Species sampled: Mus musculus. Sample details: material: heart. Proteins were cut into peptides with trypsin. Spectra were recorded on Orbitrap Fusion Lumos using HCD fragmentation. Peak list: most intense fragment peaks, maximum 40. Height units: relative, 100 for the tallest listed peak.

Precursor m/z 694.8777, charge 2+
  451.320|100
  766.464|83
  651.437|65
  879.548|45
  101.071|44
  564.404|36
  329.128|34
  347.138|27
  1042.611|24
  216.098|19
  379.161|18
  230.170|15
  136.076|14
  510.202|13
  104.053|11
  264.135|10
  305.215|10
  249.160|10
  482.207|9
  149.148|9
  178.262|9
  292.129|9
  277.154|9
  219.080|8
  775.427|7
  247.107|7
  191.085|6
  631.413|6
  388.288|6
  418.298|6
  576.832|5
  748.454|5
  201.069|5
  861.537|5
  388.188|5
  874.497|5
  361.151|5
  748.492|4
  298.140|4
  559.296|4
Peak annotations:
| m/z | ion |
|---|---|
| 451.320 | y1 +K[TMTpro] |
| 564.404 | y2 +L |
| 651.437 | y3 +S |
| 766.464 | y4 +D |
| 879.548 | y5 +L |
| 1042.611 | y6 +Y |
| 219.080 | b2 +MS |
| 347.138 | b3 +Q |
| 510.202 | b4 +Y |
| 748.454 | y4-H2O |
| 861.537 | y5-H2O |
| 576.832 | y7-H2O^2+ |
| 201.069 | b2-H2O |
| 329.128 | b3-H2O |
| 191.085 | a2 |
| 482.207 | a4 |
| 216.098 | internal SQ |
| 249.160 | internal YL-CO |
| 264.135 | internal QY-CO |
| 277.154 | internal YL |
| 292.129 | internal QY |
| 361.151 | internal SQY-H2O |
| 379.161 | internal SQY |
| 101.071 | Imm-Q |
| 104.053 | Imm-M |
| 136.076 | Imm-Y |
| 305.215 | tag ion |
Sequence: MSQYLDSLK[TMTpro]
Conf.: very high, 99%
Competing matches: none found
Mods: a TMTpro tag on K9 | Formula: C55[13C]7H102N12[15N]2O19S | Theoretical neutral mass: 1387.7342 Da | Precursor error: +4.8 ppm | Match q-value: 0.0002 | Protein: NADH-cytochrome b5 reductase 1 (Cyb5r1, Q9DB73) | Precursor neutral mass: 1387.741 Da | Order not shown by the fragments: M1-S2